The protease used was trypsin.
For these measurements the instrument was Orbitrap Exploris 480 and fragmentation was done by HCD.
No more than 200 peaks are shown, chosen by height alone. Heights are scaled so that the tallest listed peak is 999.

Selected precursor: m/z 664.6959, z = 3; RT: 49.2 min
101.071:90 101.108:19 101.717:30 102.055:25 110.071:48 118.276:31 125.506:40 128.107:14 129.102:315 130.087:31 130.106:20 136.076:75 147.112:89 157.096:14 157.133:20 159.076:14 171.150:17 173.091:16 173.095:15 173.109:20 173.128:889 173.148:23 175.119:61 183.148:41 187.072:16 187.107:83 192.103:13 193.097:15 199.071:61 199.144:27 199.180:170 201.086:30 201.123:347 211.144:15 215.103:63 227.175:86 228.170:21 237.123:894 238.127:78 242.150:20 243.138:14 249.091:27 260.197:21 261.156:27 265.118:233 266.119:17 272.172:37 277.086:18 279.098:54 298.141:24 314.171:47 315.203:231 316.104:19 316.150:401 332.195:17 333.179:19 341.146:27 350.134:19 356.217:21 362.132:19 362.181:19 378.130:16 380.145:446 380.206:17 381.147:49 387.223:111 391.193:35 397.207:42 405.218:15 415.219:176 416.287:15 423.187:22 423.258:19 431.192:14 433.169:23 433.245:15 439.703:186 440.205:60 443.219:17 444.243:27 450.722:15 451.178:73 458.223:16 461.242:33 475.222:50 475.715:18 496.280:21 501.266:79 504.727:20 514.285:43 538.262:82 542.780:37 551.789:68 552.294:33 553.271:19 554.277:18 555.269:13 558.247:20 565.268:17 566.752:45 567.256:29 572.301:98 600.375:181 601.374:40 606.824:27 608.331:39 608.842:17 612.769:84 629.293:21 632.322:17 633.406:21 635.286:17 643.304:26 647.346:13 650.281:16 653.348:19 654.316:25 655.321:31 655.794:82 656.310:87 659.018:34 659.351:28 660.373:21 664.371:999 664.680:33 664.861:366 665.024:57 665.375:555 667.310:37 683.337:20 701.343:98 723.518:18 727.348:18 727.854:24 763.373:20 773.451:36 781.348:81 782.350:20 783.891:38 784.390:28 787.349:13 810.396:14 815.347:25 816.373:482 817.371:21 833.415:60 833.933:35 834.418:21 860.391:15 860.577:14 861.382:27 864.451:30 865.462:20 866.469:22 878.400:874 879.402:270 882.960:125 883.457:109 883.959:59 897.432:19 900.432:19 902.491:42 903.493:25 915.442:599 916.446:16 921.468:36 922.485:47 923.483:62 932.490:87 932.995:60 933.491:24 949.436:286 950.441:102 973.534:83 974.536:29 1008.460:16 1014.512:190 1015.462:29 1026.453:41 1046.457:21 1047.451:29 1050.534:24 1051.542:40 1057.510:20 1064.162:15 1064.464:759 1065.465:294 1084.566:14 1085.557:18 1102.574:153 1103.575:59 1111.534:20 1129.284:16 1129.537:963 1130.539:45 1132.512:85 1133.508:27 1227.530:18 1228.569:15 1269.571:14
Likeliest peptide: KVVVLLAHPNMENSQANK
Certainty: 90%
Mods: none
Precursor mass error: +1.8 ppm
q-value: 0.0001
Neutral mass: 1991.066 Da
Stretches of unproven order: L6-A7, P9-Q15
Matched peaks: 101.07 is immonium Q | 101.11 is a1 | 102.06 is immonium E | 110.07 is immonium H | 129.10 is y1-H2O | 130.09 is y1-NH3 | 130.11 is y1-H2O M+1 | 147.11 is y1 | 211.14 is b2-NH3 | 228.17 is b2 | 261.16 is y2 | 332.20 is y3 | 443.22 is y4-NH3 | 558.25 is y10-NH3 2+ | 566.75 is y10 2+ | 567.26 is y10 2+ M+1 | 635.29 is y11 2+ | 643.30 is y6-H2O | 659.02 is prec-NH3 3+ | 659.35 is prec-NH3 3+ M+1 | 723.52 is b7 | 727.35 is y13 2+ | 727.85 is y13 2+ M+1 | 783.89 is y14 2+ | 784.39 is y14 2+ M+1 | 833.42 is y15 2+ | 860.58 is b8 | 866.47 is b16 2+ | 882.96 is y16 2+ | 883.46 is y16 2+ M+1 | 883.96 is y16 2+ M+2 | 923.48 is b17 2+ | 932.49 is y17 2+ | 933.00 is y17 2+ M+1 | 933.49 is y17 2+ M+2 | 1132.51 is y10 | 1133.51 is y10 M+1 | 1269.57 is y11
Probable second peptide in the scan: TVDVVDEAGEPAK (2+, m/z 665.33): 201.12 is b2 | 315.20 is y3 | 316.15 is b3 | 415.22 is b4 | 444.24 is y4 | 501.27 is y5 | 514.29 is b5 | 572.30 is y6 | 701.34 is y7 | 816.37 is y8 | 915.44 is y9 | 1014.51 is y10 | 1015.46 is b10 | 1129.54 is y11